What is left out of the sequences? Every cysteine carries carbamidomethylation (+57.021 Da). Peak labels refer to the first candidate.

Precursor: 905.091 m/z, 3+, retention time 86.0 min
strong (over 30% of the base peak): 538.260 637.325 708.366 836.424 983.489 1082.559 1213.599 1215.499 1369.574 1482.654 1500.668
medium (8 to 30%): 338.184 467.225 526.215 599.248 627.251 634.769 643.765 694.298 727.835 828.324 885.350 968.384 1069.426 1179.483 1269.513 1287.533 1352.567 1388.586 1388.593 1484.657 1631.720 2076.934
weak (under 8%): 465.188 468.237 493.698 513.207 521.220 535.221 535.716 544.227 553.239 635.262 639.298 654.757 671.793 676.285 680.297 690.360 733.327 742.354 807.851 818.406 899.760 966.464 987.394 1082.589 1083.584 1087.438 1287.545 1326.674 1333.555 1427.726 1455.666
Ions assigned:
* 1369.57 = b14-H2O+
* 1482.65 = b15-H2O+
* 983.49 = y8+
* 708.37 = y6+
* 836.42 = y7+
* 538.26 = y4+
* 1500.67 = b15+
* 637.33 = y5+
* 1213.60 = y10+
* 1215.50 = b12+
* 1082.56 = y9+
* 694.30 = b14++
* 2076.93 = b20+
* 643.77 = b13++
* 599.25 = b12-H2O++
* 338.18 = y2+
* 1069.43 = b11-H2O+
* 1269.51 = b13-NH3+
* 1631.72 = b16+
* 885.35 = b9+
* 968.38 = b10-H2O+
* 634.77 = b13-H2O++
* 467.23 = y3+
* 828.32 = b8+
* 627.25 = b5+
* 1087.44 = b11+
* 535.72 = b11-NH3++
* 544.23 = b11++
* 635.26 = b13-NH3++
* 966.46 = y8-NH3+
* 535.22 = b11-H2O++
* 807.85 = b16-NH3++
* 1427.73 = y12+
* 493.70 = b10++
* 1326.67 = y11+
* 690.36 = y6-H2O+
* 818.41 = y7-H2O+
Peptide candidates:
* [-17.0265]-QQSHYGGSGTTQATIMVFQAVAEYR - almost certain
PTMs: cyclisation to pyroglutamate on the N-terminus | Calculated monoisotopic mass: 2712.2602 Da | Bonds covered: 17 of 24 | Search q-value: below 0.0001 | Order not fixed by the main ion series: Q1-Y5, G6-S8, Y24-R25

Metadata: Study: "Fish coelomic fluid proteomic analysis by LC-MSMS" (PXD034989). Proteins were subjected to digestion with trypsin. The data come from timsTOF Pro.